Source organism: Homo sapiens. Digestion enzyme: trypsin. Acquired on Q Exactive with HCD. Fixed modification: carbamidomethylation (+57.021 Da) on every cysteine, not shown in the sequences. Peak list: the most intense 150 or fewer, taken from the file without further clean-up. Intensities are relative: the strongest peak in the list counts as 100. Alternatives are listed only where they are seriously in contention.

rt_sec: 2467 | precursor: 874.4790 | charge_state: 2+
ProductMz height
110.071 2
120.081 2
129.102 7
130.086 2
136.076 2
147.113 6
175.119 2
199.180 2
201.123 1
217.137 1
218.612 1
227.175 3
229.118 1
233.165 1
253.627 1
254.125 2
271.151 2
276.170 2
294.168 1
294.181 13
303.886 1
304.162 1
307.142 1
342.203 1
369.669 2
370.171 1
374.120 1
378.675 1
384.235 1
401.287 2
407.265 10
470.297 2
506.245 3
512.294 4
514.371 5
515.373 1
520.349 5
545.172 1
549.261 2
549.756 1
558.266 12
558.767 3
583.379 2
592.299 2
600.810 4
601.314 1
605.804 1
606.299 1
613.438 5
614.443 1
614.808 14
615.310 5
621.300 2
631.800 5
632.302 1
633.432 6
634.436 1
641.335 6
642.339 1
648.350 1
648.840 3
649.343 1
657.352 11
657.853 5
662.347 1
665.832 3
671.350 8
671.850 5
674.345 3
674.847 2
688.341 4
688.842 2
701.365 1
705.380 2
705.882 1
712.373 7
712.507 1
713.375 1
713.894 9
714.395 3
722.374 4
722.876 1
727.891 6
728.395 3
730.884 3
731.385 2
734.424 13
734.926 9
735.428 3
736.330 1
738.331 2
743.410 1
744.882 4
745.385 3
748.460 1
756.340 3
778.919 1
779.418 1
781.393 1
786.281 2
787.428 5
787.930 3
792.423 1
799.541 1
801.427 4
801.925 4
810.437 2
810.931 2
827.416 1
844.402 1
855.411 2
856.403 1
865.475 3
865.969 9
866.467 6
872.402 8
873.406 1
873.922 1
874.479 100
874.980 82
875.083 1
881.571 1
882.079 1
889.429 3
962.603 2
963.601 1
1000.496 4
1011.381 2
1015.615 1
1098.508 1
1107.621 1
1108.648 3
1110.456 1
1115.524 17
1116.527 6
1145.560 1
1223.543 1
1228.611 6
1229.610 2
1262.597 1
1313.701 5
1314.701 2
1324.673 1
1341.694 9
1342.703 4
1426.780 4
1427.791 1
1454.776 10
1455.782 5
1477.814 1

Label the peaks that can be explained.
147.113 = y1 +K, 294.181 = y2 +F, 407.265 = y3 +L, 520.349 = y4 +L, 633.432 = y5 +I, 748.460 = y6 +D, 1107.621 = y9 +ACK, 1477.814 = y12 +LQE, 271.151 = b2 +NR, 384.235 = b3 +L, 512.294 = b4 +Q, 641.335 = b5 +E, 712.373 = b6 +A, 872.402 = b7 +C, 1000.496 = b8 +K, 1115.524 = b9 +D, 558.266 = b9(2+), 1228.611 = b10 +I, 614.808 = b10(2+), 1341.694 = b11 +L, 671.350 = b11(2+), 1454.776 = b12 +L, 727.891 = b12(2+), 801.427 = b13(2+) +F, 129.102 = y1-H2O, 130.086 = y1-NH3, 276.170 = y2-H2O, 674.345 = y11-NH3(2+), 254.125 = b2-NH3, 1098.508 = b9-NH3, 549.261 = b9-H2O(2+), 605.804 = b10-H2O(2+), 606.299 = b10-NH3(2+), 1324.673 = b11-NH3, 662.347 = b11-H2O(2+), 792.423 = b13-H2O(2+), 1313.701 = a11, 1426.780 = a12, 865.475 = parent-H2O(2+), 865.969 = parent-NH3(2+), 874.479 = parent(2+), 199.180 = internal IL-CO, 201.123 = internal DI-CO, 227.175 = internal IL, 229.118 = internal DI, 342.203 = internal DIL, 470.297 = internal KDIL, 120.081 = Imm-F, 558.767 = b9(2+) 13C, 615.310 = b10(2+) 13C, 634.436 = y5 13C, 642.339 = b5 13C, 671.850 = b11(2+) 13C, 674.847 = y11-NH3(2+) 13C, 713.375 = b6 13C, 728.395 = b12(2+) 13C, 801.925 = b13(2+) 13C, 866.467 = parent-NH3(2+) 13C, 873.406 = b7 13C, 874.980 = parent(2+) 13C, 1116.527 = b9 13C, 1229.610 = b10 13C, 1314.701 = a11 13C, 1342.703 = b11 13C, 1427.791 = a12 13C, 1455.782 = b12 13C

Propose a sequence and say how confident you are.
  NRLQEACKDILLFK (confidence 99%)